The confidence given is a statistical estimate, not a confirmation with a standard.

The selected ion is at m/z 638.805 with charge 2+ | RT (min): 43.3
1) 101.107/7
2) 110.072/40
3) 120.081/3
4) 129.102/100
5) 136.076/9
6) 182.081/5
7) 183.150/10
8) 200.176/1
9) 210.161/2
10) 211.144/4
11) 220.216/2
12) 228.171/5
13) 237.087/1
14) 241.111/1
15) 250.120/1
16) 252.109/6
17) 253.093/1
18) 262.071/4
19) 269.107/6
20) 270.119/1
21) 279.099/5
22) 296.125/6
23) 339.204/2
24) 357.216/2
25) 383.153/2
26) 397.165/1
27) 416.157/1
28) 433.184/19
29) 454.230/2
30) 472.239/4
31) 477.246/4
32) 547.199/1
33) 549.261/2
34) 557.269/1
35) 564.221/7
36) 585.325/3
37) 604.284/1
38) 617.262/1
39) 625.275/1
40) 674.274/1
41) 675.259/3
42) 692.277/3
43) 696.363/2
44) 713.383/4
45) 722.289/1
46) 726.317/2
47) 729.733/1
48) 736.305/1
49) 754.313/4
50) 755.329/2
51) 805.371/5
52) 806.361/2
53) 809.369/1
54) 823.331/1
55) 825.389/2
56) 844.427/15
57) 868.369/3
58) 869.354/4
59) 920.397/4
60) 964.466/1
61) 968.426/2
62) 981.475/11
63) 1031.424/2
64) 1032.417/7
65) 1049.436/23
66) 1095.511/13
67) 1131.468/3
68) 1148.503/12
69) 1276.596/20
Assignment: KVEDIQMHNY
ID confidence: 99%
PTMs: none
Formula: C55H85N15O18S
Bond coverage: 9 of 9
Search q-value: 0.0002
From protein: Nuclear receptor subfamily 4 group A member 2 (NR4A2, P43354)
Protein positions: 91-100
Assigned peaks: a1 101.11 | immonium H 110.07 | immonium Y 136.08 | y1 182.08 | a2 200.18 | b2-18 210.16 | b2-17 211.14 | b2 228.17 | MH-28 internal 241.11 | HN internal 252.11 | MH internal 269.11 | y2-17 279.10 | y2 296.13 | b3-18 339.20 | b3 357.22 | MHN internal 383.15 | QMH internal 397.17 | y3-17 416.16 | y3 433.18 | b4-18 454.23 | b4 472.24 | y4-17 547.20 | y4 564.22 | b5 585.33 | y5-17 675.26 | y5 692.28 | b6-17 696.36 | b6 713.38 | y6 805.37 | b7 844.43 | y7 920.40 | b8-17 964.47 | b8 981.48 | y8-18 1031.42 | y8-17 1032.42 | y8 1049.44 | b9 1095.51 | y9-17 1131.47 | y9 1148.50 | precursor 1276.60

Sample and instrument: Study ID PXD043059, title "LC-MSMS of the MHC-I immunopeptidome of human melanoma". This one is from Homo sapiens. Conditions of this sample: extract: MHC class I immunoprecipitated peptides. Proteolytic digestion was not part of the sample preparation. Note that the instrument was orbitrap.